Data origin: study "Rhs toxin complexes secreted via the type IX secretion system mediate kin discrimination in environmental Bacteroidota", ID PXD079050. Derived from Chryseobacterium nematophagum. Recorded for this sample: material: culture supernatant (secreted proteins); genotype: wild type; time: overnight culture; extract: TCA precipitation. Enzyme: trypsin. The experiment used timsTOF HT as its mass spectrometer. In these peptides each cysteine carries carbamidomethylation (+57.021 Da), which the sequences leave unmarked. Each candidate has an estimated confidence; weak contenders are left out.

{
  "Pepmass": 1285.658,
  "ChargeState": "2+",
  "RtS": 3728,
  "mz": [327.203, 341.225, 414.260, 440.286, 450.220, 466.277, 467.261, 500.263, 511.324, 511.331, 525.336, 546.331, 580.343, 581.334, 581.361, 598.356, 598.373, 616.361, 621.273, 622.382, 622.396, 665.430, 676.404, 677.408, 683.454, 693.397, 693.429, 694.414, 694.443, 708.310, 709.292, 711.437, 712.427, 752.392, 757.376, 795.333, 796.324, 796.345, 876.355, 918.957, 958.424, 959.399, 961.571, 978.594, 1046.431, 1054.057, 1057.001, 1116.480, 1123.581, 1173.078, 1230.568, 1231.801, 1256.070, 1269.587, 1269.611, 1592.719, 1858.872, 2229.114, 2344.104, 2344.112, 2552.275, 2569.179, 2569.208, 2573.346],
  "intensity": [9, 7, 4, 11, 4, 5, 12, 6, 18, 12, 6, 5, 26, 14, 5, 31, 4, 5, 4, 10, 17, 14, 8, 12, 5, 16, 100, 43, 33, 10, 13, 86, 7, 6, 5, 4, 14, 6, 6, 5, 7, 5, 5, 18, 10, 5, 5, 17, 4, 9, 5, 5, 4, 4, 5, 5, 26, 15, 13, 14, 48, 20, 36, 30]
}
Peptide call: IINVASIPGLSFQLASYSSNNSMR selected as M+1
Assignment confidence: strong, 85%
Lower-ranked matches: anything else, very weak, 15%
Modifications: none; Chemical formula: C112H181N31O36S; Theoretical neutral mass: 2568.3006 Da; Bond coverage: 11 of 23; Source protein: T9SS C-terminal target domain-containing protein (D1632_04235, A0A3M7LEM2); Position in protein: 88-111; Taxon: Chryseobacterium nematophagum; Order not shown by the fragments: I1-N3, P8-L10, S11-L14, A15-S16, N20-R24
Assignments:
ion	m/z
internal INV	327.203
b3	341.225
b4	440.286
b5	511.324
b6-H2O	580.343
b6-NH3	581.334
b6	598.356
y5	621.273
b7-H2O	693.429
b7-NH3	694.414
y6	708.310
b7	711.437
y7	795.333
y8	958.424
b10-NH3	961.571
b10	978.594
y20-NH3++	1057.001
y10	1116.480
y17	1858.872
y21	2229.114